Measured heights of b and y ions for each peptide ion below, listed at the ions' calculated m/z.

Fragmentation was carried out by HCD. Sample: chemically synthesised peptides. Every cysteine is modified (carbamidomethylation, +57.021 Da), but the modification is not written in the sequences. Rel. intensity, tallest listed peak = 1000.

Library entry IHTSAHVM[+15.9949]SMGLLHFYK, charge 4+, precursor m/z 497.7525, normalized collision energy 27
147.11|190 "y1"
251.15|500 "b2"
297.66|190 "y4++"
310.18|80 "y2"
324.17|120 "b6++"
352.20|30 "b3"
354.20|130 "y5++"
439.25|20 "y7++"
447.22|40 "b8++"
447.89|130 "y11+++"
457.24|230 "y3"
490.73|40 "b9++"
493.58|60 "y12+++"
510.27|30 "b5"
511.26|140 "b14+++"
546.27|40 "y14+++"
548.29|50 "y9++"
560.28|50 "b15+++"
579.95|1000 "y15+++"
584.77|430 "b11++"
594.30|300 "y4"
621.80|140 "y10++"
625.64|220 "y16+++"
641.31|220 "b12++"
647.33|50 "b6"
671.34|50 "y11++"
707.39|130 "y5"
775.39|40 "y13++"
820.47|30 "y6"
877.49|130 "y7"
1095.57|30 "y9"
1168.52|30 "b11"

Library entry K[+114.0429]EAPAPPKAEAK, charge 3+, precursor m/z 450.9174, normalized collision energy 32
147.11|120 "y1"
218.15|300 "y2"
270.64|50 "b4++"
322.19|60 "y6++"
347.19|40 "y3"
370.72|770 "y7++"
372.19|90 "b2"
406.24|30 "y8++"
418.23|190 "y4"
443.22|420 "b3"
454.76|220 "y9++"
490.28|240 "y10++"
540.28|70 "b4"
546.32|170 "y5"
554.80|70 "y11++"
567.30|20 "b10++"
611.31|620 "b5"
643.38|1000 "y6"
708.37|20 "b6"
740.43|590 "y7"
811.47|100 "y8"
908.52|120 "y9"
979.56|40 "y10"
1108.60|20 "y11"

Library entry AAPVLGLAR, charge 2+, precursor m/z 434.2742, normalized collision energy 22
143.08|30 "b2"
339.20|10 "b4"
363.24|1000 "y7++"
398.76|20 "y8++"
416.26|80 "y4"
452.29|20 "b5"
529.35|110 "y5"
628.41|30 "y6"
725.47|90 "y7"

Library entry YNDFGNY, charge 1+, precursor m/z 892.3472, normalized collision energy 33
182.08|120 "y1"
278.11|600 "b2"
296.12|300 "y2"
353.15|290 "y3"
393.14|1000 "b3"
500.21|90 "y4"
540.21|220 "b4"
597.23|220 "b5"
711.27|90 "b6"

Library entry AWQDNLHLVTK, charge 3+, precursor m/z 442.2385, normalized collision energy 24
147.11|115 "y1"
248.16|212 "y2"
258.12|596 "b2"
299.19|38 "y5++"
347.23|96 "y3"
355.73|19 "y6++"
412.75|77 "y7++"
460.31|135 "y4"
470.27|385 "y8++"
534.30|1000 "y9++"
597.37|173 "y5"
627.34|192 "y10++"
710.46|38 "y6"
824.50|58 "y7"
939.53|77 "y8"

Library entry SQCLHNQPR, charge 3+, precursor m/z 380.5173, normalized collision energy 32
136.59|40 "y2++"
175.12|340 "y1"
216.10|140 "b2"
272.17|520 "y2"
326.17|850 "y5++"
382.71|150 "y6++"
400.23|240 "y3"
462.73|130 "y7++"
514.27|1000 "y4"
651.33|710 "y5"
764.42|110 "y6"

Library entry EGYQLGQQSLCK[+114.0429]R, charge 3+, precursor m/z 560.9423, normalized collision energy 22
175.12|20 "y1"
187.07|20 "b2"
289.15|20 "y3++"
345.69|30 "y4++"
350.13|20 "b3"
389.21|40 "y5++"
417.26|20 "y2"
453.23|70 "y6++"
478.19|30 "b4"
517.26|60 "y7++"
545.77|1000 "y8++"
577.29|130 "y3"
591.28|40 "b5"
602.32|600 "y9++"
648.30|10 "b6"
666.35|160 "y10++"
690.37|70 "y4"
747.88|60 "y11++"
776.39|50 "y12++"
777.40|120 "y5"
905.46|50 "y6"
991.45|10 "b9"

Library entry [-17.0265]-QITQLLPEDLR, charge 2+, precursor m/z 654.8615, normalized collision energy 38
175.12|130 "y1"
225.12|70 "b2"
288.20|880 "y2"
315.17|40 "y5++"
326.17|300 "b3"
403.23|90 "y3"
454.23|280 "b4"
532.27|30 "y4"
567.31|100 "b5"
629.33|1000 "y5"
742.41|360 "y6"
855.49|190 "y7"
983.55|20 "y8"

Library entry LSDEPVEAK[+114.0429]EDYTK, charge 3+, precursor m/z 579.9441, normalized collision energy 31
147.11|70 "y1"
201.12|140 "b2"
248.16|80 "y2"
316.15|50 "b3"
411.22|90 "y3"
445.19|60 "b4"
449.22|30 "y6++"
484.74|50 "y7++"
526.25|90 "y4"
542.25|40 "b5"
549.26|30 "y8++"
598.79|20 "y9++"
641.31|40 "b6"
647.32|1000 "y10++"
655.29|180 "y5"
711.84|50 "y11++"
769.35|50 "y12++"
770.36|30 "b7"
812.87|150 "y13++"
897.43|130 "y6"
968.47|220 "y7"
1097.51|230 "y8"
1196.58|60 "y9"
1293.63|110 "y10"

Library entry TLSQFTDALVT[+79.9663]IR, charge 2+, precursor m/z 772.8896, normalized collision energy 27
175.12|600 "y1"
215.14|570 "b2"
288.20|420 "y2"
430.23|260 "b4"
469.22|630 "y3"
568.29|280 "y4"
577.30|310 "b5"
678.35|450 "b6"
681.37|260 "y5"
752.41|210 "y6"
867.43|680 "y7"
968.48|1000 "y8"
1115.55|1000 "y9"
1330.64|310 "y11"

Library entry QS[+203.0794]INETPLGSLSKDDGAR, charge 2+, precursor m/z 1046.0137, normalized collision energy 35
175.12|70 "y1"
303.18|380 "y3"
418.20|180 "y4"
533.23|70 "y5"
608.32|150 "y12++"
658.84|20 "y13++"
661.33|30 "y6"
748.36|90 "y7"
780.39|30 "y15++"
861.44|60 "y8"
948.47|80 "y9"
1005.50|190 "y10"
1118.58|50 "y11"
1215.63|1000 "y12"
1316.68|190 "y13"
1445.72|30 "y14"
1559.77|80 "y15"

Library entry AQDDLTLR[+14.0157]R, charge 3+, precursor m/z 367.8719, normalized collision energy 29
175.12|230 "y1"
200.10|90 "b2"
229.66|30 "y3++"
280.19|130 "y4++"
336.73|780 "y5++"
345.24|10 "y2"
394.24|600 "y6++"
451.76|1000 "y7++"
458.32|20 "y3"
515.79|270 "y8++"
559.37|30 "y4"

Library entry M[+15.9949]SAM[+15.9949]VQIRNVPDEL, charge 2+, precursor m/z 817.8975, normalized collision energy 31
132.10|51 "y1"
235.07|240 "b2"
261.14|76 "y2"
306.11|190 "b3"
376.17|38 "y3"
453.15|152 "b4"
473.22|1000 "y4"
475.23|38 "b8++"
532.25|139 "b9++"
552.22|63 "b5"
572.29|38 "y5"
581.79|89 "b10++"
680.27|38 "b6"
686.34|63 "y6"
752.35|76 "b13++"
793.36|38 "b7"
842.44|228 "y7"
955.52|152 "y8"
1063.50|63 "b9"
1083.58|266 "y9"
1162.57|532 "b10"
1182.65|190 "y10"
1329.68|101 "y11"
1400.72|38 "y12"

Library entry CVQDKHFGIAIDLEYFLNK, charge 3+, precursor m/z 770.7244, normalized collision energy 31
147.11|270 "y1"
260.11|973 "b2"
261.16|892 "y2"
374.24|514 "y3"
384.68|162 "b6++"
388.16|243 "b3"
458.21|189 "b7++"
486.72|784 "b8++"
503.19|243 "b4"
521.31|406 "y4"
543.26|648 "b9++"
577.81|27 "y9++"
578.78|946 "b10++"
631.29|81 "b5"
635.32|216 "b11++"
684.37|622 "y5"
692.84|622 "b12++"
749.38|135 "b13++"
768.35|108 "b6"
771.91|351 "y13++"
813.41|541 "y6"
813.90|270 "b14++"
840.44|135 "y14++"
895.43|162 "b15++"
904.49|54 "y15++"
915.41|81 "b7"
926.50|567 "y7"
962.00|54 "y16++"
968.97|27 "b16++"
972.44|135 "b8"
1025.51|54 "b17++"
1026.03|135 "y17++"
1041.53|1000 "y8"
1085.52|135 "b9"
1154.61|514 "y9"
1225.65|514 "y10"
1338.73|27 "y11"
1395.75|108 "y12"